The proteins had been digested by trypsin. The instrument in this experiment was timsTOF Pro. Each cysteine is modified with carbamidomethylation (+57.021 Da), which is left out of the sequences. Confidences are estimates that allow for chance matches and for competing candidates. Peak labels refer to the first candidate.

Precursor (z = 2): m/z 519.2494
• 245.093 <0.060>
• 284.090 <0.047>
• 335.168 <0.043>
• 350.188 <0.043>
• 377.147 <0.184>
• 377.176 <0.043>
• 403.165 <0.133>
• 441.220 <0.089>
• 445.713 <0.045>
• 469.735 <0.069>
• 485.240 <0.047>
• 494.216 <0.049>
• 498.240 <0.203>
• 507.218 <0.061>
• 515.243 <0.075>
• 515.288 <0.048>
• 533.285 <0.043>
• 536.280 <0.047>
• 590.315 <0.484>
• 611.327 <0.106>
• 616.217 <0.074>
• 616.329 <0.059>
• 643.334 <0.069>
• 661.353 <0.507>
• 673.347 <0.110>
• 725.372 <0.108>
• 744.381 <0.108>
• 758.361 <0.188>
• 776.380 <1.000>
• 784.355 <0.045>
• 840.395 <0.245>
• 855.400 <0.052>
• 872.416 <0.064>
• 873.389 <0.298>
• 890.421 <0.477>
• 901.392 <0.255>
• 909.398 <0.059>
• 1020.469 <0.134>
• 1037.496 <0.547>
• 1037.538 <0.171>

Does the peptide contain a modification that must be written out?
No, there is none to report.

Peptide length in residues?
The peptide is 9 residues long.

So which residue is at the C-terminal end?
It is lysine (K).

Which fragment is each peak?
ion	m/z
y5	590.32
y6	661.35
y7	776.38
y8	890.42
y8 2+	445.71
b3	377.15
y4-H2O	515.29
y6-H2O	643.33
y7-H2O	758.36
y8-H2O	872.42
b2-NH3	245.09
precursor	1037.50

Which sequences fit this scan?
  FNDAGEEKK (confident, 99%)

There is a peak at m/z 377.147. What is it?
The signal at m/z 377.147 is annotated b3: the first 3 residues (FND), charge 1+.

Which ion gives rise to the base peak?
m/z 776.380 = y7; the last 7 residues (DAGEEKK), charge 1+.

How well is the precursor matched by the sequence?
We calculate m/z 519.2485, so the error is +1.6 ppm.